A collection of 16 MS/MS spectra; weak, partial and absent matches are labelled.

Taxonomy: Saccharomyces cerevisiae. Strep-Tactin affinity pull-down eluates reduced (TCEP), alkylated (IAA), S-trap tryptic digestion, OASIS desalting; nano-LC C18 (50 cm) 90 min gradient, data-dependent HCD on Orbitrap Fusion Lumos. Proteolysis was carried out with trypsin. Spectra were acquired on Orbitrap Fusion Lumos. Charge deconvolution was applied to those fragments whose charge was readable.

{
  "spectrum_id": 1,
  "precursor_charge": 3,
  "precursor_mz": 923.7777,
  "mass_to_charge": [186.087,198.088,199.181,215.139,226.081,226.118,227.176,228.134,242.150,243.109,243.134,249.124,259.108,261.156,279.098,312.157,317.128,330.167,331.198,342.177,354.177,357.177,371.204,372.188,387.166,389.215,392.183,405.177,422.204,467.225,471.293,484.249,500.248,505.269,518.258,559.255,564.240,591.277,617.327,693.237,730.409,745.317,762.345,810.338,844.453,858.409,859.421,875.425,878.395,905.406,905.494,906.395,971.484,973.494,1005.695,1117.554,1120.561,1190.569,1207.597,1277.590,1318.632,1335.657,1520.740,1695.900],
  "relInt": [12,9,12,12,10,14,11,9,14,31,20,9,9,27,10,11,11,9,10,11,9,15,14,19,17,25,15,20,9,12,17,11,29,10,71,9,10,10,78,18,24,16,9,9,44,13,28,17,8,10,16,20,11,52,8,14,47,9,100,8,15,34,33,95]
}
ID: GNAQLDYILEMGQQSFENIVEQNK at M+1 [99%]
Calculated monoisotopic mass: 2767.3123 Da | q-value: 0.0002 | Order not shown by the fragments: G1-A3, Q4-L5, D6-Y7, L9-E10, G12-Q13, N23-K24
Peak labels:
internal NA: 186.087
internal IL-CO: 199.181
internal LE-CO: 215.139
b3-NH3+: 226.081
internal IL: 227.176
internal NI: 228.134
internal QL: 242.150
b3+: 243.109
internal LE: 243.134
y2+: 261.156
internal DY: 279.098
internal MGQ: 317.128
internal QLD: 357.177
y3-H2O+: 371.204
y3-NH3+: 372.188
y3+: 389.215
internal LDY: 392.183
b5-NH3+: 467.225
b5+: 484.249
y4-H2O+: 500.248
internal LDYI: 505.269
y4+: 518.258
y5+: 617.327
y6+: 730.409
b7-NH3+: 745.317
b7+: 762.345
y7+: 844.453
b8-NH3+: 858.409
b8+: 875.425
b9-NH3+: 971.484
y8+: 973.494
b10+: 1117.554
y9+: 1120.561
y10-NH3+: 1190.569
y10+: 1207.597
y11-NH3+: 1318.632
y11+: 1335.657
y13+: 1520.740

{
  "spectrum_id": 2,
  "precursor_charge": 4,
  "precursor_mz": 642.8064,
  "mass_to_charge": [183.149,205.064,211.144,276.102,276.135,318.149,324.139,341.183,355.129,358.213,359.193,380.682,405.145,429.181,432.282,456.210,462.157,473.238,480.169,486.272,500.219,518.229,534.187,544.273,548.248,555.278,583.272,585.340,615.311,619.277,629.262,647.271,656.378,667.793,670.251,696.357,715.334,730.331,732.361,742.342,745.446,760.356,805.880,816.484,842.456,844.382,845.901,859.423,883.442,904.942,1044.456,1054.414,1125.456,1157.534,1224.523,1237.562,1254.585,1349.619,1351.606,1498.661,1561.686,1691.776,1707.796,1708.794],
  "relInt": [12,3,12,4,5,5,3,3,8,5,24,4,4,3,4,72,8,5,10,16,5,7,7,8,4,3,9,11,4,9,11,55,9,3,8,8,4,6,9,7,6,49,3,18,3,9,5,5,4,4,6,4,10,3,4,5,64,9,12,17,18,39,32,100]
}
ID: not identified

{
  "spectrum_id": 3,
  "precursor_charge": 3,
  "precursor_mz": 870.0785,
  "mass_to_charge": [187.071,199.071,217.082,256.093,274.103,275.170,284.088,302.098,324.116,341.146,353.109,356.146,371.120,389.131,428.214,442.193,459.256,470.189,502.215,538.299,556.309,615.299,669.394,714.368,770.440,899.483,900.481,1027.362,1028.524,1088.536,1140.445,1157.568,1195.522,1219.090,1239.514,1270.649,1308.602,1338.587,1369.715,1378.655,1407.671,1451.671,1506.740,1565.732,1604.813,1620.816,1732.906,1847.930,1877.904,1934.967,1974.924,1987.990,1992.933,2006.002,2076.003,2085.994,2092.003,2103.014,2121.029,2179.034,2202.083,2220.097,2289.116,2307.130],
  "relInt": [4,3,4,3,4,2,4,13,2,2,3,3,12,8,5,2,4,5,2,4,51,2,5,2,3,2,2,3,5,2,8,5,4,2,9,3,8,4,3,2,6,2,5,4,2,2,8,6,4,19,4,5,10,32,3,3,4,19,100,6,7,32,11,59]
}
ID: DGESVDASDLLVVLEEETLPPSQK with a calcium ion in place of two protons (+37.947 Da) (unlocalised) [90%]
Peak labels:
internal GE: 187.071
internal ES-H2O: 199.071
internal ES: 217.082
a3+: 274.103
y2+: 275.170
b3-H2O+: 284.088
b3+: 302.098
b4-H2O+: 371.120
b4+: 389.131
y4+: 459.256
b5-H2O+: 470.189
y5-H2O+: 538.299
y5+: 556.309
y6+: 669.394
y7+: 770.440
y8+: 899.483
y8+ iso1: 900.481
b10+: 1027.362
y9+: 1028.524
b11+: 1140.445
y10+: 1157.568
b12+: 1239.514
y11+: 1270.649
b13+: 1338.587
y12+: 1369.715
b14+: 1451.671
y16+: 1847.930
y17+: 1934.967
y18-H2O+: 1987.990
y18+: 2006.002
y19-H2O+: 2103.014
y19+: 2121.029
y20-H2O+: 2202.083
y20+: 2220.097
y21-H2O+: 2289.116
y21+: 2307.130

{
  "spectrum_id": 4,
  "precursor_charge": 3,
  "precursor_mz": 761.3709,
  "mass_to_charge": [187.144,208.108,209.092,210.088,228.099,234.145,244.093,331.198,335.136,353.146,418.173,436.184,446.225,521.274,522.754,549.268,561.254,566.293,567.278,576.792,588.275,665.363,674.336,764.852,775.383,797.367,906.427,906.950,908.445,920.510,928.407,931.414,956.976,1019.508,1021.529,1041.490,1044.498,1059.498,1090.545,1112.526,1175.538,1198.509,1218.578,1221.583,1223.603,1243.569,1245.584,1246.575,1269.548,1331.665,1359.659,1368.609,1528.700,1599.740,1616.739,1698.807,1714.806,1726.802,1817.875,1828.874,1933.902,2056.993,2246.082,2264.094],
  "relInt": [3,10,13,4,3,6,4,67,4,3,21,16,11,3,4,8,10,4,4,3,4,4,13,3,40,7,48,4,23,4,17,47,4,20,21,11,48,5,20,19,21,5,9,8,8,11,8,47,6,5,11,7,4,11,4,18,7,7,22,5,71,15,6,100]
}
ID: QPGSTIVAGDIMAIMTLDDPSK plus a sodium ion in place of a proton (+21.982 Da), site not determined [90%]
Peak labels:
b2-H2O+: 208.108
b2-NH3+: 209.092
y2+: 234.145
y3+: 331.198
b4-NH3+: 353.146
y4+: 446.225
y5+: 561.254
b6-H2O+: 566.293
b6-NH3+: 567.278
b7-H2O+: 665.363
y6+: 674.336
y14++: 764.852
y7+: 775.383
y8+: 906.427
b10-NH3+: 931.414
y18++: 956.976
y9+: 1019.508
b11-NH3+: 1044.498
y10+: 1090.545
b12-NH3+: 1175.538
y11+: 1221.583
b13-H2O+: 1245.584
b13-NH3+: 1246.575
b14-NH3+: 1359.659
y14+: 1528.700
y15+: 1599.740
y16+: 1698.807
b19-H2O+: 1933.902
y20+: 2056.993

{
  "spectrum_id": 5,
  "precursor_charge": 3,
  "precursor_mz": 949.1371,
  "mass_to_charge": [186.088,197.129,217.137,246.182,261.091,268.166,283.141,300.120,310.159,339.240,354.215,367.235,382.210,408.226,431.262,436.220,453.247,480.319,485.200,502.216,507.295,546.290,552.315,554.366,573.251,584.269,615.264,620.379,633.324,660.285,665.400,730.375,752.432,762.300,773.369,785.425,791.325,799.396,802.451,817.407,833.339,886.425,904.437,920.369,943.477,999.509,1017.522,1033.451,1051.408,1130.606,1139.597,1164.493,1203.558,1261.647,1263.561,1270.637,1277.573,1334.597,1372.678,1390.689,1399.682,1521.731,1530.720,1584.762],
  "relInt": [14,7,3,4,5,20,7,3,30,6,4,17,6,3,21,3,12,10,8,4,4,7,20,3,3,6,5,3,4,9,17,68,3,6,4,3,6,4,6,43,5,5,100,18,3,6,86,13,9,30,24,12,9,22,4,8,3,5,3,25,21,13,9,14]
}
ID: GQPVAVLSAM[+15.9949]K[+226.0776]MEMIISSPSDGQVK [90%]
Calculated monoisotopic mass: 2844.3894 Da | Order not shown by the fragments: G1-Q2, A9-K11, G22-Q23, V24-K25
Peak labels:
b2+: 186.088
internal PV: 197.129
y2+: 246.182
internal ME: 261.091
internal PVA: 268.166
b3+: 283.141
internal PSD: 300.120
a4+: 354.215
internal PVAV: 367.235
b4+: 382.210
y4+: 431.262
b5-NH3+: 436.220
b5+: 453.247
internal PVAVL: 480.319
internal PSDGQ: 485.200
internal M[+15.9949]K[+226.0776]: 502.216
y5+: 546.290
b6+: 552.315
internal AM[+15.9949]K[+226.0776]: 573.251
internal PSDGQV: 584.269
internal K[+226.0776]ME: 615.264
y6+: 633.324
internal SAM[+15.9949]K[+226.0776]: 660.285
b7+: 665.400
y7+: 730.375
b8+: 752.432
internal M[+15.9949]K[+226.0776]ME: 762.300
y8-H2O+: 799.396
y8+: 817.407
y9-H2O+: 886.425
y9+: 904.437
y10-H2O+: 999.509
y10+: 1017.522
y11+: 1130.606
y12+: 1261.647
y13-H2O+: 1372.678
y13+: 1390.689
y14+: 1521.731
b13+: 1584.762

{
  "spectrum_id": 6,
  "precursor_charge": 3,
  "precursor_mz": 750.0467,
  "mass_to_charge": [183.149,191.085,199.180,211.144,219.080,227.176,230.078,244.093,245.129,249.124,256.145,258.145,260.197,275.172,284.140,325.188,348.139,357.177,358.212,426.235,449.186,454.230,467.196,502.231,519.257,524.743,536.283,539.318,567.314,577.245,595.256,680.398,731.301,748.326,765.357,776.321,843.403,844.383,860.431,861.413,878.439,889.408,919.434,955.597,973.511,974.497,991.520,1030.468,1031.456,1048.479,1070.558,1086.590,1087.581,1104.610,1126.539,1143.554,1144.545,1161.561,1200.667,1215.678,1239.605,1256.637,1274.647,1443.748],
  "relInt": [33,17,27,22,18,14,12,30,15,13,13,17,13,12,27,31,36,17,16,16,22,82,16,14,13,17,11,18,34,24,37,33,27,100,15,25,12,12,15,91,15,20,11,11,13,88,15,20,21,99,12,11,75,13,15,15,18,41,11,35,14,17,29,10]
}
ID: none found

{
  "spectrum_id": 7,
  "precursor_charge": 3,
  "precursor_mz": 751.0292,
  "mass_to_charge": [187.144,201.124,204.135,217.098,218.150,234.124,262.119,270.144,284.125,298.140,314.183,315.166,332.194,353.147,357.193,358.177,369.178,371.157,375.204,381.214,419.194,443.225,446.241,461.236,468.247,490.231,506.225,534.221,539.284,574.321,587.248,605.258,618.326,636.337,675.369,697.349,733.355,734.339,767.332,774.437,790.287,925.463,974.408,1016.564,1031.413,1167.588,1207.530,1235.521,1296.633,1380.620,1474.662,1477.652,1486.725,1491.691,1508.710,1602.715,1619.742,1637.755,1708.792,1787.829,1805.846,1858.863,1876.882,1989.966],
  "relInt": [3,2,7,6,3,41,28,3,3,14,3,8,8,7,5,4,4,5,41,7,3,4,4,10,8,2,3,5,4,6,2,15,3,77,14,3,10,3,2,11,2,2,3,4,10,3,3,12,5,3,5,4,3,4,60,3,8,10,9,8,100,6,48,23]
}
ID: no reliable match

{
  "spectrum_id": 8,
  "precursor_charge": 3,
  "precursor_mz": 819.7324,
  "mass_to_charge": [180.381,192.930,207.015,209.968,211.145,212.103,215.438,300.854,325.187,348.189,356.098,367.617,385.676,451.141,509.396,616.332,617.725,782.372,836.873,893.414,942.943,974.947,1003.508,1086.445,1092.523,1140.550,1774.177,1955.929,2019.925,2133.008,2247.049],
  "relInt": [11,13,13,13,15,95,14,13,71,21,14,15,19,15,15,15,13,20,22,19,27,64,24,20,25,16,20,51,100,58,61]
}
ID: IPNLAYINWNDQSNLALM[+15.9949]SNK with a sodium ion in place of a proton (+21.982 Da); the site is not settled [35%]
Peak labels:
b2+: 211.145
internal PN: 212.103
b3+: 325.187
y3+: 348.189
y14++: 836.873
y15++: 893.414
y16-CH4SO++: 942.943
y16++: 974.947
y17-CH4SO+: 1955.929
y17+: 2019.925
y18+: 2133.008
y19+: 2247.049

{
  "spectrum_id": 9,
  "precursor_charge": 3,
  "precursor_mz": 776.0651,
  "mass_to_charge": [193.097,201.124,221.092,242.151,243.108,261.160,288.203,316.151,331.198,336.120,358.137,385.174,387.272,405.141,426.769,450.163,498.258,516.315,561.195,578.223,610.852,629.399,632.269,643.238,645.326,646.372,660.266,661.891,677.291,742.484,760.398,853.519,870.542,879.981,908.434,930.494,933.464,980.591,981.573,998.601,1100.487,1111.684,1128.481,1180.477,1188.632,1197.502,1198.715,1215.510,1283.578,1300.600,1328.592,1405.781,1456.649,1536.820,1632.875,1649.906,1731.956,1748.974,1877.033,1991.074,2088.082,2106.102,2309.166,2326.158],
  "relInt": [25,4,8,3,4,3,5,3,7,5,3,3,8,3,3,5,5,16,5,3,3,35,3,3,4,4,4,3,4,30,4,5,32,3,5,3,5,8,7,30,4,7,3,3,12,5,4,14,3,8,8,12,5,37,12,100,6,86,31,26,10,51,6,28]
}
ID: no peptide assigned

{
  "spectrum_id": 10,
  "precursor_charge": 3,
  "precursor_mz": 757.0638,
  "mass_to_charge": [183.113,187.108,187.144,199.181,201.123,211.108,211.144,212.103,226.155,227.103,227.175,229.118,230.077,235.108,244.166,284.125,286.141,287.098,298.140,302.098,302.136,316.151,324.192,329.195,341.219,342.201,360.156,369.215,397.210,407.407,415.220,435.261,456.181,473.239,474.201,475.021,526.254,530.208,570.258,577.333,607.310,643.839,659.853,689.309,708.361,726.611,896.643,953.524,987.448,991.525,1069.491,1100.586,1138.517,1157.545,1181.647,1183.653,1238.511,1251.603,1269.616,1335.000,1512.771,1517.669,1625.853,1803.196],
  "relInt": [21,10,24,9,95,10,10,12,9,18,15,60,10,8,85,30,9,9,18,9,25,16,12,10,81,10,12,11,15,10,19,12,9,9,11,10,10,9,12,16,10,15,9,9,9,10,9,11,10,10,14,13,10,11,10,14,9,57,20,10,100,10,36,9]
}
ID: EVIDSVIPEWFQHLMSIPK at M+1 [99%]
Calculated monoisotopic mass: 2267.1660 Da | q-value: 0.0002 | Order not shown by the fragments: E1-V2, D4-V6, Q12-I17, P18-K19
Peak labels:
a2+: 201.123
b2-H2O+: 211.108
y2-H2O+: 226.155
b2+: 229.118
y2+: 244.166
internal DSV-H2O: 284.125
internal IDS-H2O: 298.140
internal DSV: 302.136
internal IDS: 316.151
b3-H2O+: 324.192
b3+: 342.201
internal VIDS: 415.220
b5-H2O+: 526.254
y10++: 643.839
y11++: 708.361
y8+: 953.524
y9+: 1100.586
y12+: 1512.771
y13+: 1625.853

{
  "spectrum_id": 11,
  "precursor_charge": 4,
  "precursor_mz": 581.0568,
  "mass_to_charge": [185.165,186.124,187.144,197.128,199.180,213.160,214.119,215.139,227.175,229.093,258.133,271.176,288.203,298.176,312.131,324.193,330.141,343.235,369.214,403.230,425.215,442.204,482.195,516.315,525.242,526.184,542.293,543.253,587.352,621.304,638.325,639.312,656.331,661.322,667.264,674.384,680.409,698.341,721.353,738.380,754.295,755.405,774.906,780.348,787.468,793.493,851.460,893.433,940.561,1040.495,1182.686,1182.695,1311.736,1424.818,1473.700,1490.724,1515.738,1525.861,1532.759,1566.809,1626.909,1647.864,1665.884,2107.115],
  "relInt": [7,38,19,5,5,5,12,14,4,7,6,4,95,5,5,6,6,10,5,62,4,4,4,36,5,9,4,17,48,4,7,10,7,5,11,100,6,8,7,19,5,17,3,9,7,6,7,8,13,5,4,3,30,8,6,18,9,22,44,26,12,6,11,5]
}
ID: NVNNTLVILNSVNDLSALDLR plus an aluminium ion in place of three protons (+23.958 Da), site not determined [90%]
Peak labels:
internal LV-CO: 185.165
a2+: 186.124
internal TL-CO: 187.144
internal TL-H2O: 197.128
internal IL-CO: 199.180
internal LV: 213.160
b2+: 214.119
internal TL: 215.139
internal IL: 227.175
internal NN: 229.093
y2-NH3+: 271.176
y2+: 288.203
internal NNT-H2O: 312.131
internal NNT: 330.141
y3+: 403.230
b4+: 442.204
y4+: 516.315
b5-H2O+: 525.242
b5+: 543.253
y5+: 587.352
b6-H2O+: 638.325
b6-NH3+: 639.312
b6+: 656.331
y6+: 674.384
b7-NH3+: 738.380
b7+: 755.405
y14-H2O++: 774.906
y7+: 787.468
b8-NH3+: 851.460
y9+: 1040.495
y14+: 1566.809
y15-H2O+: 1647.864
y15+: 1665.884

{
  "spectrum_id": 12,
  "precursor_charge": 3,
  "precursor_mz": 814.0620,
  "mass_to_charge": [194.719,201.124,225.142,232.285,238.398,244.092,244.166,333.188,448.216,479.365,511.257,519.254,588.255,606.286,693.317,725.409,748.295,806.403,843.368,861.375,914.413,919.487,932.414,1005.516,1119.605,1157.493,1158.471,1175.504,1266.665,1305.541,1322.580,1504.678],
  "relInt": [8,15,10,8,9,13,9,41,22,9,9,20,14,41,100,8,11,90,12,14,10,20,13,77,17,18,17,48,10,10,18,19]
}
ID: QANGNFDIANEFISILSSAN[+0.9840]GTR [90%]
Calculated monoisotopic mass: 2439.1666 Da | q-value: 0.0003 | Order not shown by the fragments: Q1-E11, I13-S14, G21-R23
Peak labels:
internal IS: 201.124
internal NE: 244.092
y3+: 333.188
y4+: 448.216
y5+: 519.254
y6+: 606.286
y7+: 693.317
y8+: 806.403
b8-NH3+: 843.368
y9+: 919.487
y11+: 1119.605
b11-NH3+: 1157.493
y12+: 1266.665
b14-NH3+: 1504.678

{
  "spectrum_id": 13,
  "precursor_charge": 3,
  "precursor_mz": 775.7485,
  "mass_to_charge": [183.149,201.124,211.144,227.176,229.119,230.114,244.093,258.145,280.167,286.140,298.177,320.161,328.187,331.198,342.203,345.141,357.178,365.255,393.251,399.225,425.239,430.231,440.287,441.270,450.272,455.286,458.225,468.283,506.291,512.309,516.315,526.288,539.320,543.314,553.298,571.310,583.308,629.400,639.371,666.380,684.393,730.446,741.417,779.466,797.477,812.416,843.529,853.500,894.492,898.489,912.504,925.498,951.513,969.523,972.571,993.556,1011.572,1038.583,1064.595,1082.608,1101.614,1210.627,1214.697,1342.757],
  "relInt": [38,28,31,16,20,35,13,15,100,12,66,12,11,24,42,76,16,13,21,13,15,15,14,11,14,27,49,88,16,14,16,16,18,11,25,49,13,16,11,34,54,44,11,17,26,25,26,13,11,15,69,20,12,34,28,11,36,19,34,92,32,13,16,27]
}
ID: IQDINAN[+0.9840]NVGALEELTLDILR [35%]; IQDIN[+0.9840]ANNVGALEELTLDILR [30%]; IQDINANN[+0.9840]VGALEELTLDILR [20%]
Peak labels (best match):
b3+: 357.178
y4+: 516.315
y5+: 629.400
y6+: 730.446
y7+: 843.529
y8+: 972.571
y9+: 1101.614
y10+: 1214.697
y12+: 1342.757

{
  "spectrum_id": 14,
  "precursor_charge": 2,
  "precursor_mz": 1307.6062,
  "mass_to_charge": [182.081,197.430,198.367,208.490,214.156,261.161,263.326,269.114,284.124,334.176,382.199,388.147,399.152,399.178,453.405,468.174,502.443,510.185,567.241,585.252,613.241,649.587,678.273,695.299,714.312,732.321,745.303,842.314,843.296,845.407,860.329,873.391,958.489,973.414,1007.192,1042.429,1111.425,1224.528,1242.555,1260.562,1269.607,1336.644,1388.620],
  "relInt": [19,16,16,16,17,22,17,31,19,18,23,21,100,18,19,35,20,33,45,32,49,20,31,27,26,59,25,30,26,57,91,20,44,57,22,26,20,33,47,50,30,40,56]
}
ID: ISDNAEDDISTVQPDADSVFILSY [90%]
Calculated monoisotopic mass: 2613.1970 Da | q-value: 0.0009 | Order not shown by the fragments: I1-D7, S10-V12, P14-I21
Peak labels:
y1+: 182.081
internal FI: 261.161
y2+: 269.114
internal PDA: 284.124
internal SVF: 334.176
y3+: 382.199
internal SDNA: 388.147
internal PDAD: 399.152
internal PDADSV: 585.252
b7+: 745.303
b8-H2O+: 842.314
b8-NH3+: 843.296
b8+: 860.329
b9+: 973.414
b10-H2O+: 1042.429
b12-H2O+: 1242.555
b12+: 1260.562
y12-H2O+: 1336.644
b13+: 1388.620

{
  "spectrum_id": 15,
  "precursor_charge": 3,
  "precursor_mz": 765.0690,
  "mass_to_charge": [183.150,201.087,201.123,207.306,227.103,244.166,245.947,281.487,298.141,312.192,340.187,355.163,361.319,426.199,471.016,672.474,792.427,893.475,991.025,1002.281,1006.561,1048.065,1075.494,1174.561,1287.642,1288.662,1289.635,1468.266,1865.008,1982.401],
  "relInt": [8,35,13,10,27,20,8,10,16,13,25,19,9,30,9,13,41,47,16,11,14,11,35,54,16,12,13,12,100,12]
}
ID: AELDPLDIDAVLLTGGVSFTPK + a sodium ion in place of a proton (+21.982 Da) (site open) [40%]
Peak labels:
b2+: 201.087
y2+: 244.166
y8+: 792.427
y9+: 893.475
y10+: 1006.561
b10+: 1075.494
b11+: 1174.561
b12+: 1287.642
y18+: 1865.008

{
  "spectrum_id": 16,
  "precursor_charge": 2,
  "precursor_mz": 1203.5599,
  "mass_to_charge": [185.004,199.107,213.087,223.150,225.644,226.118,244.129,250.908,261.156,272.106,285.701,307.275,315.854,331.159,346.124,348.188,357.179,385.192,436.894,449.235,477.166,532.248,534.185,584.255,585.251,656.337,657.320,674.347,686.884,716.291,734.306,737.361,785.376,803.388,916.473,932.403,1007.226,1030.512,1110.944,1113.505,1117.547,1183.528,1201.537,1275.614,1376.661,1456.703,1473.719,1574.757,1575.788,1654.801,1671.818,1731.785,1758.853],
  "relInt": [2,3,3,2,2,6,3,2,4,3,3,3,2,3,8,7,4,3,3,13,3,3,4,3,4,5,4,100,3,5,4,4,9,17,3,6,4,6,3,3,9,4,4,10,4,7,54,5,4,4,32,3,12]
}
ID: LGMTEDSPTPTASSNIEPQTSNK at M+1 [99%]
Calculated monoisotopic mass: 2404.1064 Da | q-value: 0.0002 | Order not shown by the fragments: L1-E5, P18-Q19, N22-K23
Peak labels:
internal PT: 199.107
internal PQ: 226.118
y2-NH3+: 244.129
y2+: 261.156
y3-NH3+: 331.159
internal TED: 346.124
y3+: 348.188
internal NIE: 357.179
b4-H2O+: 385.192
y4+: 449.235
internal MTED: 477.166
b5+: 532.248
y6-H2O+: 656.337
y6-NH3+: 657.320
y6+: 674.347
b7-H2O+: 716.291
b7+: 734.306
y14++: 737.361
y7-H2O+: 785.376
y7+: 803.388
y8+: 916.473
b9+: 932.403
y9+: 1030.512
y10+: 1117.547
b12-H2O+: 1183.528
b12+: 1201.537
y12+: 1275.614
y13+: 1376.661
y14-NH3+: 1456.703
y14+: 1473.719
y15+: 1574.757
y16-NH3+: 1654.801
y16+: 1671.818
b17+: 1731.785
y17+: 1758.853